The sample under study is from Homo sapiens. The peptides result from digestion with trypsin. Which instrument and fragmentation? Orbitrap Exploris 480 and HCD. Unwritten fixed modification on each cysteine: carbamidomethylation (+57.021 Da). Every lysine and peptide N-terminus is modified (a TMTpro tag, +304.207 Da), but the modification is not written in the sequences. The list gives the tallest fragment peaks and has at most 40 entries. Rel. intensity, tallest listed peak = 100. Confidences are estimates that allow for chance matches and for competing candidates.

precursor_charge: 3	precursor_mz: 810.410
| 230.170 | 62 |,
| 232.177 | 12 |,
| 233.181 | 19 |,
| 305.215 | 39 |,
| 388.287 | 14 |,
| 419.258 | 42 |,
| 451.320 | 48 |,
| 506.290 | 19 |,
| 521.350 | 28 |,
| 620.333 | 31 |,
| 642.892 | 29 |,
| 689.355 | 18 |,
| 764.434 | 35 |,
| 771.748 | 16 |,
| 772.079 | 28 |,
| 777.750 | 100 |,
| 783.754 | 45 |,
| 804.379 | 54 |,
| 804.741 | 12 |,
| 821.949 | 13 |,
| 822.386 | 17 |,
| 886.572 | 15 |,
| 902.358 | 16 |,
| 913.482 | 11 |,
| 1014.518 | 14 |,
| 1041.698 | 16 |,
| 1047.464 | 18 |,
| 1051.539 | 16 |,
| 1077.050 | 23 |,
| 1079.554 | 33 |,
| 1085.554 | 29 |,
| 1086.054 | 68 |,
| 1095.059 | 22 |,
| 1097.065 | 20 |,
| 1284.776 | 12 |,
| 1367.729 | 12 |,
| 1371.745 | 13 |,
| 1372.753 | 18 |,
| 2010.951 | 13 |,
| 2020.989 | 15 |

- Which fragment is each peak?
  {"451.320": "y1 +K", "1041.698": "y4 +GTK", "521.350": "y4(2+)", "1284.776": "y7 +GGE", "642.892": "y7(2+)", "764.434": "y10(2+) +GGE", "821.949": "y11(2+) +D", "2010.951": "y14 +SNS(ph)", "419.258": "b1 +N", "506.290": "b2 +S", "620.333": "b3 +N", "902.358": "b5 +S(ph)D", "913.482": "y13-98(2+)", "689.355": "b4-98", "804.379": "b5-98", "1047.464": "b8-98", "777.750": "precursor-98(3+)", "804.741": "precursor-17(3+)", "305.215": "intact tag"}

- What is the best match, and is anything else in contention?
  NSNS(ph)DGGEGGEGTKK (secure)

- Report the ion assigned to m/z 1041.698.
  m/z 1041.698 is assigned as y4, that is, the last 4 residues (GTKK), charge 1+.

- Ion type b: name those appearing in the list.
  b1, b2, b3 and b5.

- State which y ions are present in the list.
  y1, y4, y7, y10, y11 and y14.

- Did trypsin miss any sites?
  1 altogether: after K14.